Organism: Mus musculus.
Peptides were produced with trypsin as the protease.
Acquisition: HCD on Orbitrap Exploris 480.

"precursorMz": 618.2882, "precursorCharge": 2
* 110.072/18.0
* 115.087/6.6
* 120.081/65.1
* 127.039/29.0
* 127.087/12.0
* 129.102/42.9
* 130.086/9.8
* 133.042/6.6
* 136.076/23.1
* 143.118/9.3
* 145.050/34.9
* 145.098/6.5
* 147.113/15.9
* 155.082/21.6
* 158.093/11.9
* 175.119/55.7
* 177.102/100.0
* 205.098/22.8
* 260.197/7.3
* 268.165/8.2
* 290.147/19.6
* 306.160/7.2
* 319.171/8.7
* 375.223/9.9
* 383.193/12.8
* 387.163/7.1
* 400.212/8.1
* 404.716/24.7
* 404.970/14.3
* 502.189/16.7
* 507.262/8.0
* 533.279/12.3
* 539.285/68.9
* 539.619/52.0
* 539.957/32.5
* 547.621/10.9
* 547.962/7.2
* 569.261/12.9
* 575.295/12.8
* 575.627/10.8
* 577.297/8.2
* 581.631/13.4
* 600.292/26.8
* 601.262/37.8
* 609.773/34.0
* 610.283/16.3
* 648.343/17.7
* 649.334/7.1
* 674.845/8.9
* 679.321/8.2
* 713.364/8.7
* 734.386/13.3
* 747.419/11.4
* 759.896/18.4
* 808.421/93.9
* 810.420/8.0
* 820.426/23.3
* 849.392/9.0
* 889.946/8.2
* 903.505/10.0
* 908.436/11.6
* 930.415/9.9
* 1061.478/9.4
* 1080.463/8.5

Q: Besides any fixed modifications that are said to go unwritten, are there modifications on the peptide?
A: Negative.

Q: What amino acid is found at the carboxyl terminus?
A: It is arginine (R).

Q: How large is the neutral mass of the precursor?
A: 1234.562 Da, where the mass equals 2 times (m/z − 1.00728).

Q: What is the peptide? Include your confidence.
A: RDDDVESIMR, probability 0.98

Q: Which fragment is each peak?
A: 175.119 is y1; 601.262 is b5; 609.773 is p-17^2; 502.189 is b4; 734.386 is y6; 158.093 is y1-17; 930.415 is b8; 306.160 is y2; 387.163 is b3

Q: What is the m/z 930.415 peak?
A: What appears at m/z 930.415 is b8, namely the first 8 residues (RDDDVESI), charge 1+.

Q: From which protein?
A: Myosin XVIIIb (Myo18b, E9PV66), residues 2591 to 2600.

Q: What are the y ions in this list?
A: y1, y2 and y6.

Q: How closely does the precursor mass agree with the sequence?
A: theoretical_mz=618.2879; error=+0.5 ppm.